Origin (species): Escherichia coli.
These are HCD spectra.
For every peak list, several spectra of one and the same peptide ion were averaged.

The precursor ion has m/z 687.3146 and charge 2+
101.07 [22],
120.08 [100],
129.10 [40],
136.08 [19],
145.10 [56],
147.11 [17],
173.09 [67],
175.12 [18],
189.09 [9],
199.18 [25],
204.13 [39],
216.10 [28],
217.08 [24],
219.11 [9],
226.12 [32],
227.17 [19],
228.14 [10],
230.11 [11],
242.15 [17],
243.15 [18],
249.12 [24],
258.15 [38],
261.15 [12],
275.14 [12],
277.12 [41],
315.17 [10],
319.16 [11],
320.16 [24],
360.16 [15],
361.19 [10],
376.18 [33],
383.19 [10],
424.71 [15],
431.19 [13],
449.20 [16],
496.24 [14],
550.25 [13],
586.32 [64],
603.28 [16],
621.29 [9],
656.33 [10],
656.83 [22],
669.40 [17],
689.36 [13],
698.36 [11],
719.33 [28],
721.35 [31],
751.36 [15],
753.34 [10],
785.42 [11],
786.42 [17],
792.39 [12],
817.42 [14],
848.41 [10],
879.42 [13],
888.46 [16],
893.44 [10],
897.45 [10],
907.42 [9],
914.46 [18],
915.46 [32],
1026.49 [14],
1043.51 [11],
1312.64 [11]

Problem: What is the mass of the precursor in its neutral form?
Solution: 1372.615 Da = 2 × (m/z − 1.00728).

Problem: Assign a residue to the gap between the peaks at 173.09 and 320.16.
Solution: A difference of 147.07 is observed; it matches phenylalanine (F), residue mass 147.07.

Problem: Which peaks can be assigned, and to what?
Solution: {"147.11": "y1 +K", "204.13": "y2 +G", "496.24": "y4 +YE", "721.35": "y6 +PQ", "792.39": "y7 +A", "893.44": "y8 +T", "173.09": "b2 +TA", "320.16": "b3 +F", "129.10": "y1-H2O", "315.17": "y3-H2O", "145.10": "a2", "101.07": "immonium Q", "120.08": "immonium F", "136.08": "immonium Y"}

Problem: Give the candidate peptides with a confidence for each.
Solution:
  TAFE[+31.9898]TAPQYEGK [very high]

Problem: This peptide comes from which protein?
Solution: Ketol-acid reductoisomerase (NADP(+)) (ilvC, P05793), residues 337 to 348.

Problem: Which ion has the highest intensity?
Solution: Peak m/z 120.08 -> immonium F: the immonium ion of phenylalanine.

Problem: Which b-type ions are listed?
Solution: b2 and b3.

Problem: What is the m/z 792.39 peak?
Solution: m/z 792.39: y7, the last 7 residues (APQYEGK), charge 1+.